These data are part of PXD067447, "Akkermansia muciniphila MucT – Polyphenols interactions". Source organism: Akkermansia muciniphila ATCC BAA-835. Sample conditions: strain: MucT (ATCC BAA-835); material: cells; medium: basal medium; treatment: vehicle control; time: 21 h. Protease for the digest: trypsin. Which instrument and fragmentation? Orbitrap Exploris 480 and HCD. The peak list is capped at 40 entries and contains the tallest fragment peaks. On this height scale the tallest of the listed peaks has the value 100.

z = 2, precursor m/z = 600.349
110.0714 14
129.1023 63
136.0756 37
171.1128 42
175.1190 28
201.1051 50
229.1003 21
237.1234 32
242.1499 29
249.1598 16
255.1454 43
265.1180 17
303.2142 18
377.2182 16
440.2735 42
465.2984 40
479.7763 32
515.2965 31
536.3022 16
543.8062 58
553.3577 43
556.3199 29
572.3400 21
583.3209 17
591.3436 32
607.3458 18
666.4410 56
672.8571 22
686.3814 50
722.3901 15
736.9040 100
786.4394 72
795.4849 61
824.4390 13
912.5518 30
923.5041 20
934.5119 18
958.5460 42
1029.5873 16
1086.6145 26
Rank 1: LGAYELLHRK
Confidence: near certain, 99%
Modifications: none | Molecular formula: C55H90N16O14 | Share of listed intensity explained: 48% | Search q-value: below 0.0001 | Species: Akkermansia muciniphila | Order not fixed by the main ion series: R9-K10
Fragment annotation: immonium H = 110.0714, y1-H2O = 129.1023, immonium Y = 136.0756, b2 = 171.1128, b3 = 242.1499, y2 = 303.2142, y3 = 440.2735, y7++ = 479.7763, y8++ = 515.2965, y9++ = 543.8062, y4 = 553.3577, p-H2O++ = 591.3436, y5 = 666.4410, y6 = 795.4849, y7 = 958.5460, y8 = 1029.5873, y9 = 1086.6145